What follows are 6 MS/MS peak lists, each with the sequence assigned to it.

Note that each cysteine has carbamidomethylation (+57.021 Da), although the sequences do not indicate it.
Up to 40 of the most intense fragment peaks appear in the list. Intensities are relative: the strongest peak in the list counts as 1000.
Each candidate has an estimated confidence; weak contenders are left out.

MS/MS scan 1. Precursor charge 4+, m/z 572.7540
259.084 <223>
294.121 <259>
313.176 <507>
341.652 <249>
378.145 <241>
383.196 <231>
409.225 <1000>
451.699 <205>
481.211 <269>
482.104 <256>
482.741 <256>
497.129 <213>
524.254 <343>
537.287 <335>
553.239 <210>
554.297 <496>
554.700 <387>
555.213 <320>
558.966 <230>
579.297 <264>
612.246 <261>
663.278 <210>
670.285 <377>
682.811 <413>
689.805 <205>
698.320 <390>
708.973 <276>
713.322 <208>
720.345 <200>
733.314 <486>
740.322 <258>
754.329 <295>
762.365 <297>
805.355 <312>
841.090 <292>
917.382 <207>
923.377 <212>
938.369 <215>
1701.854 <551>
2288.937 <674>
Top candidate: GAHGGTAEQDPREEAEEDPHR
Assignment confidence: 90%
Mods: none
Molecular formula: C91H138N32O38
Bond coverage: 5 of 20
Source protein: Band 4.1-like protein 2 (Epb41l2, O70318)
Taxon: Mus musculus
Residues the ladder does not order: G1-T6, A7-Q9, P11-E17, P19-R21
Identified fragments:
409.225,y3
481.211,b6
524.254,y4
663.278,b8-H2O
682.811,y11(2+)
740.322,y12(2+)

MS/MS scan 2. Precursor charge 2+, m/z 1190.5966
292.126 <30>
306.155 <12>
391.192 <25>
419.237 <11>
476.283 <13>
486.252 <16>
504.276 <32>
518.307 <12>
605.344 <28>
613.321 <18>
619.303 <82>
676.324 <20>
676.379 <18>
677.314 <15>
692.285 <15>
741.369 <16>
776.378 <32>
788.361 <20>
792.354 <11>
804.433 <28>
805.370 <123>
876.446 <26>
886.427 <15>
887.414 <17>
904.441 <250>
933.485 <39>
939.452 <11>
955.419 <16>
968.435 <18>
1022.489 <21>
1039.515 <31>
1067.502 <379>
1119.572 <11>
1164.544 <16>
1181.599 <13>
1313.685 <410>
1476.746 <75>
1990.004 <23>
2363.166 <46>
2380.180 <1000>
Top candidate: YQVLDGEVYPPSVEQASVLMR
Assignment confidence: 99%
Mods: none
Molecular formula: C106H166N26O34S
Bond coverage: 17 of 20
Source protein: Prostaglandin G/H synthase 1 (Ptgs1, P22437)
Taxon: Mus musculus
Residues the ladder does not order: Y1-Q2, S12-V13, M20-R21
Identified fragments:
292.126,b2
306.155,y2
391.192,b3
419.237,y3
476.283,a4
504.276,b4
518.307,y4
605.344,y5
619.303,b5
676.324,b6
676.379,y6
788.361,b7-NH3
804.433,y7
805.370,b7
886.427,b8-H2O
887.414,b8-NH3
904.441,b8
933.485,y8
1067.502,b9
1119.572,y10
1164.544,b10
1181.599,prec-H2O(2+)
1313.685,y12
1476.746,y13
1990.004,y18
2380.180,prec

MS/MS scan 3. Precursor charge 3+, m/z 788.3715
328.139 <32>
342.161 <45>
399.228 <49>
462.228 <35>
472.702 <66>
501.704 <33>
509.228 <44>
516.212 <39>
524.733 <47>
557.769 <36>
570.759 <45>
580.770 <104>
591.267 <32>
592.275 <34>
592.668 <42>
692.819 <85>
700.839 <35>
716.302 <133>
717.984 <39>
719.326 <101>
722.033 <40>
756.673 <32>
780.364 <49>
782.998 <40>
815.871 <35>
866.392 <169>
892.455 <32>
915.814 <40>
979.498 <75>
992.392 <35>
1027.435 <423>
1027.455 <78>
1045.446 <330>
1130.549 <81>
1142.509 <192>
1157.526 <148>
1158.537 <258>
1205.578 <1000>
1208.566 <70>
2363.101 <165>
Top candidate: HGPGHETPMTIPELFQESAER
Assignment confidence: 90%
Mods: none
Molecular formula: C102H155N29O34S
Bond coverage: 9 of 20
Source protein: Long-chain-fatty-acid--CoA ligase ACSBG2 (Acsbg2, Q2XU92)
Taxon: Mus musculus
Residues the ladder does not order: H1-T7, P8-M9, P12-E13, S18-R21
Identified fragments:
462.228,y4
472.702,b9(2+)
570.759,b11-H2O(2+)
591.267,y5
692.819,b13(2+)
716.302,b7
719.326,y6
815.871,y14-NH3(2+)
866.392,y7
979.498,y8
1027.435,b10-H2O
1045.446,b10
1158.537,b11
1205.578,y10
2363.101,prec

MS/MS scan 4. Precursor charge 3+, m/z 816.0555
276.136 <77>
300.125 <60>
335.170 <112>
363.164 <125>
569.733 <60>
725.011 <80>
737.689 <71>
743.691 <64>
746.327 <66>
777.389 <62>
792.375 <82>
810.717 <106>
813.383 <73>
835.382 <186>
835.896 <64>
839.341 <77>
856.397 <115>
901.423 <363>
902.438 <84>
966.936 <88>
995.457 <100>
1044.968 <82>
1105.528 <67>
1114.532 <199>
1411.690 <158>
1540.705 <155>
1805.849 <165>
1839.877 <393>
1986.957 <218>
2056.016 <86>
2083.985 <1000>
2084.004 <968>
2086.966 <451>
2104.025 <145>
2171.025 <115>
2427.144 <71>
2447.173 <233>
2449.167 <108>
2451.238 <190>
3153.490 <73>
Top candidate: AFGSPFGLEEPQWVPDKECPR
Assignment confidence: 90%
Mods: only the fixed ones
Molecular formula: C111H160N28O33S
Bond coverage: 10 of 20
Source protein: Zinc finger FYVE domain-containing protein 21 (Zfyve21, Q8VCM3)
Taxon: Mus musculus
Residues the ladder does not order: G7-L8, P11-V14, P15-R21
Identified fragments:
276.136,b3
335.170,a4
363.164,b4
777.389,b8
792.375,y20(3+)
835.382,y13(2+)
901.423,y7
1105.528,y19-H2O(2+)
1114.532,y19(2+)
1411.690,y11
1540.705,y12
1839.877,y15
1986.957,y16
2083.985,y17
2171.025,y18

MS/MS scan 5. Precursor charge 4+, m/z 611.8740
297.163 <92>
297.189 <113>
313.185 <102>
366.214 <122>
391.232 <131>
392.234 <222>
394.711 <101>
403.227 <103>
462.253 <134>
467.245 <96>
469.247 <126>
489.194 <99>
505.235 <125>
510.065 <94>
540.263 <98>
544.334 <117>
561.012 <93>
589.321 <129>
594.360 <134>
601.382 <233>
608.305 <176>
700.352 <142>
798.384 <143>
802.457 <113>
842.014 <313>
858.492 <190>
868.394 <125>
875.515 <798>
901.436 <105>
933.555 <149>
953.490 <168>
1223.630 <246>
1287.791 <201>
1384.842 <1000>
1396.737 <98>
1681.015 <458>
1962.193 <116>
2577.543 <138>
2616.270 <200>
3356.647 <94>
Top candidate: GLPSKPALPAKPSLLVPVGPRPPR
Assignment confidence: 90%
Mods: none
Molecular formula: C114H194N32O27
Bond coverage: 6 of 23
Source protein: 182 kDa tankyrase-1-binding protein (Tnks1bp1, P58871)
Taxon: Mus musculus
Residues the ladder does not order: G1-K5, P6-L8, P9-K11, S13-L14, L15-V16, P17-R24
Identified fragments:
297.189,internal KPA
313.185,internal PSK
544.334,y10(2+)
561.012,y16(3+)
594.360,internal PSKPAL
858.492,y8-NH3
875.515,y8
1287.791,y12
1384.842,y13
1681.015,y16
1962.193,y19

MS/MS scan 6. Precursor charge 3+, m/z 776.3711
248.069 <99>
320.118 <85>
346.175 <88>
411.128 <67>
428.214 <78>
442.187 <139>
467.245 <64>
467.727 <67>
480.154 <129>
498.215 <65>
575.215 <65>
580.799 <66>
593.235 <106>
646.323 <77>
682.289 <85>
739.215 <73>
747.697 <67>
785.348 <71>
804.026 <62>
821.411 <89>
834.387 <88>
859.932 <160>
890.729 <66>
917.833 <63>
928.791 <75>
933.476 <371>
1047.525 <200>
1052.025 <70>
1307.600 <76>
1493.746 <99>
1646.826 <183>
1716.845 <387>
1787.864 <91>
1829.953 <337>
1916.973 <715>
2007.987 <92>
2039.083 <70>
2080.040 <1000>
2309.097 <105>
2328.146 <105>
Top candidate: SCYSLADQLELNPDFSRPSK
Assignment confidence: 90%
Mods: only the fixed ones
Molecular formula: C100H155N27O35S
Bond coverage: 8 of 19
Source protein: Glycogen debranching enzyme (Agl, F8VPN4)
Taxon: Mus musculus
Residues the ladder does not order: S1-C2, D7-E10, P13-K20
Identified fragments:
248.069,b2
411.128,b3
428.214,internal LADQ
467.245,y8(2+)
480.154,b4-H2O
580.799,y10(2+)
593.235,b5-H2O
682.289,b6
933.476,y8
1047.525,y9
1716.845,y15
1829.953,y16
1916.973,y17
2080.040,y18

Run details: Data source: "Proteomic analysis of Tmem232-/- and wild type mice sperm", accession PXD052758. Sample from Mus musculus. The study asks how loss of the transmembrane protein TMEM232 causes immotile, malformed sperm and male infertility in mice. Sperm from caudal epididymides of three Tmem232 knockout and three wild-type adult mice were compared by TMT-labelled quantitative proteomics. Proteolytic enzyme: trypsin. The spectra were recorded on timsTOF Pro. Multiply charged fragments may be listed at their singly charged m/z, since the data were charge-deconvoluted.